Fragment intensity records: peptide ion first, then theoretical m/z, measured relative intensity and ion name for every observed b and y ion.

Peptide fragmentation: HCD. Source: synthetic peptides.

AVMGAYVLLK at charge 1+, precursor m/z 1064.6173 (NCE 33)
147.1128	11	y1
171.1128	2	b2
260.1969	13	y2
302.1533	3	b3
359.1747	17	b4
373.2809	34	y3
430.2119	54	b5
472.3493	32	y4
593.2752	100	b6
635.4127	24	y5
692.3436	70	b7
763.4713	13	y7
805.4277	32	b8
894.5117	16	y8
918.5117	8	b9

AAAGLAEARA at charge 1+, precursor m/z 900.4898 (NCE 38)
143.0815	13	b2
214.1186	10	b3
246.1561	33	y2
271.1401	59	b4
317.1932	58	y3
384.2242	43	b5
446.2358	7	y4
455.2613	17	b6
517.2729	5	y5
584.3038	10	b7
630.3569	2	y6
655.3409	3	b8
687.3784	4	y7
758.4155	4	y8
811.4421	11	b9
829.4526	100	y9

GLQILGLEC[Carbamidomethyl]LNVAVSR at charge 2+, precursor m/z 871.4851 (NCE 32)
171.1128	14	b2
175.1190	8	y1
262.1510	11	y2
299.1714	50	b3
361.2194	6	y3
412.2554	23	b4
432.2565	10	y4
525.3395	6	b5
531.3250	5	y5
582.3610	5	b6
645.3679	11	y6
665.8610	3	y12^2+
695.4450	2	b7
758.4519	13	y7
918.4825	33	y8
1047.5251	35	y9
1160.6093	14	y10
1217.6307	100	y11
1330.7147	56	y12
1443.7988	14	y13

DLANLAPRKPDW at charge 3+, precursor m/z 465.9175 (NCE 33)
205.0972	27	y1
229.1183	39	b2
320.1241	3	y2
399.7165	25	y6^2+
414.1983	1	b4
417.1768	11	y3
435.2350	33	y7^2+
491.7771	33	y8^2+
527.2824	1	b5
538.8142	1	b10^2+
545.2719	4	y4
548.7985	34	y9^2+
584.3171	100	y10^2+
640.8591	2	y11^2+
701.3729	2	y5
798.4257	61	y6
869.4628	27	y7
982.5469	9	y8
1096.5898	1	y9

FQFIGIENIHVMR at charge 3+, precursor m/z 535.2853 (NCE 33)
175.1190	34	y1
271.6470	10	y4^2+
276.1343	100	b2
306.1594	21	y2
328.1891	4	y5^2+
385.2105	5	y6^2+
405.2278	29	y3
423.2027	21	b3
449.7318	18	y7^2+
506.2738	11	y8^2+
534.7845	62	y9^2+
536.2867	48	b4
542.2867	56	y4
591.3266	28	y10^2+
593.3082	3	b5
655.3708	17	y5
664.8608	11	y11^2+
706.3923	3	b6
769.4138	35	y6
898.4564	66	y7
1011.5404	6	y8
1068.5619	78	y9
1181.6460	4	y10

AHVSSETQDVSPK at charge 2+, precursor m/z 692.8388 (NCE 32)
147.1128	3	y1
209.1033	100	b2
244.1656	22	y2
308.1717	41	b3
331.1976	17	y3
395.2037	5	b4
430.2660	11	y4
478.2094	1	b9^2+
482.2358	1	b5
545.2930	4	y5
571.2596	1	b11^2+
611.2784	3	b6
657.3203	14	y12^2+
673.3515	3	y6
712.3260	2	b7
774.3992	6	y7
840.3846	1	b8
903.4418	4	y8
955.4116	7	b9
990.4738	12	y9
1054.4800	4	b10
1077.5059	56	y10
1141.5120	4	b11
1176.5742	45	y11

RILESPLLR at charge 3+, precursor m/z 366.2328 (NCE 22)
175.1190	8	y1
192.1419	2	b3^2+
249.6736	100	y4^2+
256.6632	5	b4^2+
270.1924	16	b2
288.2030	30	y2
293.1896	12	y5^2+
300.1792	3	b5^2+
348.7056	1	b6^2+
357.7109	1	y6^2+
383.2765	40	b3
401.2871	44	y3
498.3398	97	y4
512.3191	89	b4
585.3719	23	y5
599.3511	52	b5
696.4039	2	b6
714.4145	3	y6
809.4880	1	b7

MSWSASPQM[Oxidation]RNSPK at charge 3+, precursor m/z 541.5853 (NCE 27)
147.1128	6	y1
219.0798	19	b2
244.1656	9	y2
405.1591	3	b3
438.7214	2	y7^2+
487.2478	15	y8^2+
530.7639	22	y9^2+
566.2824	36	y10^2+
609.7984	100	y11^2+
702.8381	92	y12^2+
746.3541	86	y13^2+
748.3770	3	y6
876.4356	2	y7

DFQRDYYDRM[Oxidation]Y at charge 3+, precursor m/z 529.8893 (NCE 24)
182.0812	5	y1
263.1026	12	b2
300.6259	1	y4^2+
331.6483	4	b5^2+
382.1576	9	y5^2+
391.1612	2	b3
413.1799	7	b6^2+
463.6893	1	y6^2+
485.2177	6	y3
494.7116	3	b7^2+
552.2251	2	b8^2+
599.2533	17	y8^2+
600.2446	39	y4
630.2756	2	b9^2+
662.2892	10	b5
663.2826	100	y9^2+
703.7933	12	b10^2+
736.8168	3	y10^2+
763.3079	29	y5
825.3526	23	b6
926.3713	2	y6

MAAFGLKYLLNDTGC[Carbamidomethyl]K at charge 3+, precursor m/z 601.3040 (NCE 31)
147.1128	26	y1
203.0849	83	b2
274.1220	51	b3
307.1435	10	y2
364.1649	16	y3
421.1904	3	b4
465.2126	39	y4
498.2728	3	b9^2+
580.2396	17	y5
591.2960	4	b6
606.3081	21	y10^2+
662.8501	7	y11^2+
691.3608	43	y12^2+
694.2825	50	y6
719.3909	8	b7
764.8951	64	y13^2+
800.4136	100	y14^2+
807.3665	33	y7
835.9322	65	y15^2+
882.4542	10	b8
920.4506	23	y8
995.5383	10	b9
1083.5139	32	y9
1211.6089	11	y10